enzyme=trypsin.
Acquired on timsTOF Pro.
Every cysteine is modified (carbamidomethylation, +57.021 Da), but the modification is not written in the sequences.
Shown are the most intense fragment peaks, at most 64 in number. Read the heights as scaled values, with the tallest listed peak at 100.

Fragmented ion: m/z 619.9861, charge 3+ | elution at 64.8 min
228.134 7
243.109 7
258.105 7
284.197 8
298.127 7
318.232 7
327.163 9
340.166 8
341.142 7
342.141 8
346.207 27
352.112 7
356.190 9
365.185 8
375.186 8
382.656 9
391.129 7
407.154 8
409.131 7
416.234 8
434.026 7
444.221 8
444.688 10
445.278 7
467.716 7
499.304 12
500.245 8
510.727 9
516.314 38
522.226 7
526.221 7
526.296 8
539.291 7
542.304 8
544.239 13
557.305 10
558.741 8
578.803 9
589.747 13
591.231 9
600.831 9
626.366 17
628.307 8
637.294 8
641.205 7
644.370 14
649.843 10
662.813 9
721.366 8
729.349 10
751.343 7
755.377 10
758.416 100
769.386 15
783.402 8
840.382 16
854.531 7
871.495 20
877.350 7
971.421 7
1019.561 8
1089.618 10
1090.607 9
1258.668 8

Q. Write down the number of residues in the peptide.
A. Number of residues: 18.

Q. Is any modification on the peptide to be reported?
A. None to report.

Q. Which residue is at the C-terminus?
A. Lysine, symbol K.

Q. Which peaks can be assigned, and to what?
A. 346.207 [y4] | 445.278 [y5 +V] | 516.314 [y6 +A] | 644.370 [y7 +Q] | 758.416 [y8 +N] | 871.495 [y9 +L] | 1089.618 [y11 +AF] | 544.239 [b5] | 840.382 [b8 +PQA] | 600.831 [y12-NH3(2+)] | 526.221 [b5-H2O] | 751.343 [b7-H2O] | 228.134 [int. VAG] | 356.190 [int. LNQ] | 444.221 [int. PQAF] | 557.305 [int. PQAFL]

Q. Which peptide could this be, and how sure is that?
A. GEQQTPQAFLNQAVAGAK [0.99]

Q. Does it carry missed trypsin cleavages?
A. None present.